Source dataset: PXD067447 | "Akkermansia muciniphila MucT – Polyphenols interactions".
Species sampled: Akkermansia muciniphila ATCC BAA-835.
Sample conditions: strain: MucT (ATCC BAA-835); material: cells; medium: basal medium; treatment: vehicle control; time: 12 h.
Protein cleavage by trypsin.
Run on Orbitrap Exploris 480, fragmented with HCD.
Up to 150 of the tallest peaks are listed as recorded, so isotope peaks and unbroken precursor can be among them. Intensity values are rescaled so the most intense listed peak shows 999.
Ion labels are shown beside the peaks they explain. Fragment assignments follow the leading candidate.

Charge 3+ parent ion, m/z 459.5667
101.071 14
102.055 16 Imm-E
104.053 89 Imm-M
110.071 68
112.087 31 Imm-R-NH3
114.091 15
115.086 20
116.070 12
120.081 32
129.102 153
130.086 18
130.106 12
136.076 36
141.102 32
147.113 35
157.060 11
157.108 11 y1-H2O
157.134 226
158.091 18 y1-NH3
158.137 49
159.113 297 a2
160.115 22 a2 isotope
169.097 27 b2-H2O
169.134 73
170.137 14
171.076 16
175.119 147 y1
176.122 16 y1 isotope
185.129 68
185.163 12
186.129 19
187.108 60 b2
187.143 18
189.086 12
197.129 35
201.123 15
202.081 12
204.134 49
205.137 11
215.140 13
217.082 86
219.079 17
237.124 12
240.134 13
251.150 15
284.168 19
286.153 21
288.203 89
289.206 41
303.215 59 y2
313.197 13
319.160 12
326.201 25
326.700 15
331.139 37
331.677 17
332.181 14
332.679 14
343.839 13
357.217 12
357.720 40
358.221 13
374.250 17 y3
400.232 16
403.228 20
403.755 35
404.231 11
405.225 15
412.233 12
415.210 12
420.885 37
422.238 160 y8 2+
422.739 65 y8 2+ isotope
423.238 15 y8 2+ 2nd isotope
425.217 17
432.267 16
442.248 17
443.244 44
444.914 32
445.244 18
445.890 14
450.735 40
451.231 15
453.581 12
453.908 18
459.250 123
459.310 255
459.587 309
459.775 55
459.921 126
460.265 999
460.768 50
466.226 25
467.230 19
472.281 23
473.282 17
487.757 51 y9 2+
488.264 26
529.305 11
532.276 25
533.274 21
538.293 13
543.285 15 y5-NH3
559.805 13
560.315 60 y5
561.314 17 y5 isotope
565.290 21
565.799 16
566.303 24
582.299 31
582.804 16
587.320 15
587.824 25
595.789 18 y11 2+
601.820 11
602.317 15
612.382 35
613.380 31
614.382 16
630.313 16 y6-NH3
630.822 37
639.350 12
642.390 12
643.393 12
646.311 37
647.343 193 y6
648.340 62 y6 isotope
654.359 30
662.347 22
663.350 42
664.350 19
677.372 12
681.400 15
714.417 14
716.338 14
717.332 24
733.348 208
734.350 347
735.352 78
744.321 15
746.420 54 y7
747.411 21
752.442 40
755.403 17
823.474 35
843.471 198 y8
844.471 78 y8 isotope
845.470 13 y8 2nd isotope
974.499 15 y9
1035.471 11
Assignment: SVTDMPVSGEAKR
Confidence: 99%
Theoretical neutral mass: 1375.6766 Da
Bond coverage: 9 of 12
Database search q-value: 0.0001
Taxon: Akkermansia muciniphila
Order not shown by the fragments: S1-V2, T3-D4, G9-E10
Another precursor seems to contribute: VIRDKTPVFDGK, charge 3, m/z 458.93; its peaks: 147.113 -> y1, 204.134 -> y2, 319.160 -> y3, 466.226 -> y4, 612.382 -> b5, 662.347 -> y6